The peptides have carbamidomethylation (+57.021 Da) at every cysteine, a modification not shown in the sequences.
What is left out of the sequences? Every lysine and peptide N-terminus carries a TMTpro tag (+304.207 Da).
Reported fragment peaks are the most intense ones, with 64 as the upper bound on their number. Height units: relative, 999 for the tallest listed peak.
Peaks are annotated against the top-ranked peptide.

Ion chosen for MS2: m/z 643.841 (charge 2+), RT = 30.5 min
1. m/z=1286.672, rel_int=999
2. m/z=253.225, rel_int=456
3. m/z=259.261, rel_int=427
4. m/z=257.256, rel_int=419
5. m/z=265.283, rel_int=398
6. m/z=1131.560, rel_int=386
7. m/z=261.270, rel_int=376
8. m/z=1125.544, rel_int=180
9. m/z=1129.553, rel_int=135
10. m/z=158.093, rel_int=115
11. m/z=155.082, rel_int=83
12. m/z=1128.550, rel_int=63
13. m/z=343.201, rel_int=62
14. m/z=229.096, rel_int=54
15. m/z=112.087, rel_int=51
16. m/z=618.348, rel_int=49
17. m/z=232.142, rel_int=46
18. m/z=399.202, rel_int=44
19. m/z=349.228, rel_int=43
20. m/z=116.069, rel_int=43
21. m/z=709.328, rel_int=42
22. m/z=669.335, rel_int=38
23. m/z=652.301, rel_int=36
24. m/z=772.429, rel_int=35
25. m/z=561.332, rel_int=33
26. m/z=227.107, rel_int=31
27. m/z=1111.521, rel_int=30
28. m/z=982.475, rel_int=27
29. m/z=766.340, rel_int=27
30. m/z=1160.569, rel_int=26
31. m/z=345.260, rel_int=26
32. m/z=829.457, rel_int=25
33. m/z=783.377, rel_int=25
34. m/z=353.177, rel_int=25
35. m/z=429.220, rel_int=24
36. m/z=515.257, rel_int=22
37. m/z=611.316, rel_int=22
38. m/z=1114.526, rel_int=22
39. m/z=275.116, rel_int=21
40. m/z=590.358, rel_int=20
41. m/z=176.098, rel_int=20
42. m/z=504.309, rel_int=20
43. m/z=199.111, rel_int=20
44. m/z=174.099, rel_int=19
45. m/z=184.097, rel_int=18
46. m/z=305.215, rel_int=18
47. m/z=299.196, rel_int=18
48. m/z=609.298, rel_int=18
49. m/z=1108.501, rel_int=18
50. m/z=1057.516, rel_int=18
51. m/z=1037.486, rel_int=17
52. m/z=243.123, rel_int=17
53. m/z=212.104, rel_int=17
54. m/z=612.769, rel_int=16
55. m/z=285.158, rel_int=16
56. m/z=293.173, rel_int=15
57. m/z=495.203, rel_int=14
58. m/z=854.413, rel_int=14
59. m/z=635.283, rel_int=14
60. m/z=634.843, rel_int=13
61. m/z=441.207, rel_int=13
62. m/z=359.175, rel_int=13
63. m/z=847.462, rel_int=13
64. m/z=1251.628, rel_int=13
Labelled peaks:
imm R-NH3	112.087
y1-NH3	158.093
y2	232.142
tag ion	305.215
y4-NH3	441.207
b3	504.309
y5	515.257
b4	561.332
a5	590.358
b5	618.348
prec-H2O²⁺	634.843
y7-NH3	652.301
y7	669.335
y8-NH3	709.328
y9-NH3	766.340
b7	772.429
y9	783.377
b8	829.457
y10	854.413
prec	1286.672
Assignment: GAAGGPGGPEGR
P(correct): 0.90
PTMs: only the fixed ones
Share of listed intensity explained: 31%
Backbone bonds with an ion: 7 of 11
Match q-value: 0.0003
From protein: Solute carrier family 12 member 9 (Slc12a9, A0A8C2QDJ9)
Species: Cricetulus griseus
Observed mass: 1285.667 Da
Order not shown by the fragments: G1-A2, P6-G7, P9-E10, G11-R12

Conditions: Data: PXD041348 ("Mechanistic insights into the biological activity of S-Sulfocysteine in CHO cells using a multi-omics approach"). organism=Cricetulus griseus. Sample conditions: run type: fraction series; strain: CHO-K1 GS; material: cells; extract: tryptic peptides, high pH reversed-phase fraction; fraction: fraction 1. Proteins were digested with trypsin. The instrument was timsTOF Pro.